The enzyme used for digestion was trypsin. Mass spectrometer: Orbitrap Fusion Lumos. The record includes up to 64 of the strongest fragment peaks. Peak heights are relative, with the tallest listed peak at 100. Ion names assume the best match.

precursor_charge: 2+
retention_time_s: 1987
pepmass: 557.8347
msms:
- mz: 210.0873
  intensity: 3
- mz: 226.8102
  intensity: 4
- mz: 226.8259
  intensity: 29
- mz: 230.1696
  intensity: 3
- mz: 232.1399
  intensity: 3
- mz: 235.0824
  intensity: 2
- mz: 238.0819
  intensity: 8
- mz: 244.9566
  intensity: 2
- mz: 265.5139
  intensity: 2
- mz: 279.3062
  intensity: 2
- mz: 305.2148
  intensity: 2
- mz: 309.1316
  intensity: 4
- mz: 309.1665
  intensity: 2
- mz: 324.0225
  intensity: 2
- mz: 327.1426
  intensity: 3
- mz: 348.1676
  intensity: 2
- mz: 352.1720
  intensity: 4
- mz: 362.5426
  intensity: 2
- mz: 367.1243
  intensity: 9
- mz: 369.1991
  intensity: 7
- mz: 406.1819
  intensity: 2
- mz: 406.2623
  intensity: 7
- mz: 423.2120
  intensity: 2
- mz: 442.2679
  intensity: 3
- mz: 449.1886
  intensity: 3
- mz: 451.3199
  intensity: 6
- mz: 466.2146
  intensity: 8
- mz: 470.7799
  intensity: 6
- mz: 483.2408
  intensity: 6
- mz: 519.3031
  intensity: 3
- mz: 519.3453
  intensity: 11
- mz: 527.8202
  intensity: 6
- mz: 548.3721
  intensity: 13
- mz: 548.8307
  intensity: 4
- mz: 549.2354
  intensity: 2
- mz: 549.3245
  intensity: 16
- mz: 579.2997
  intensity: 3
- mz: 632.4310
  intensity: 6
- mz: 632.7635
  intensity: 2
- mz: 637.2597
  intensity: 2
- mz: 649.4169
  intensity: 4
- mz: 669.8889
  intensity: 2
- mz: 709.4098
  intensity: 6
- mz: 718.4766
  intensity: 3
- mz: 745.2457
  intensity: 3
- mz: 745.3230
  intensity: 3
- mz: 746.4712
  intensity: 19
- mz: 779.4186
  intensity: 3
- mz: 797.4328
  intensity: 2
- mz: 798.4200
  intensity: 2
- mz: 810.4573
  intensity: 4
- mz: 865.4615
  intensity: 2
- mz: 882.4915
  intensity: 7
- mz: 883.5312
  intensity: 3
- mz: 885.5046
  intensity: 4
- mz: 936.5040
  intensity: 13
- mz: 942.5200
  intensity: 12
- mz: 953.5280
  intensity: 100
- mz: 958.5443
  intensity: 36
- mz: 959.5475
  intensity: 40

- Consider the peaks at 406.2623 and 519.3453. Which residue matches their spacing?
  With a residue mass of 113.0841, leucine or isoleucine (L/I) matches the gap of 113.0830.

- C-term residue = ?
  That is arginine (R).

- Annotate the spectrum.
  232.14 = y2 +GR, 369.20 = y3 +H, 483.24 = y4 +N, 709.41 = y6 +LI, 406.26 = b1 +(tmtpro)-T, 519.35 = b2 +L, 632.43 = b3 +I, 746.47 = b4 +N, 883.53 = b5 +H, 442.27 = b5²⁺, 470.78 = b6²⁺ +G, 352.17 = y3-NH3, 466.21 = y4-NH3, 579.30 = y5-NH3, 718.48 = a4, 548.83 = parent-H2O²⁺, 549.32 = parent-NH3²⁺, 309.13 = int. NHG, 305.21 = tag ion

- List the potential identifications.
  (tmtpro)-TLINHGR, very strong, 99%

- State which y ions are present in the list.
  y2, y3, y4 and y6.

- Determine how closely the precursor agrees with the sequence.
  Error -2.8 ppm vs. calculated m/z 557.8362.

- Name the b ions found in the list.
  b1, b2, b3, b4, b5 and b6.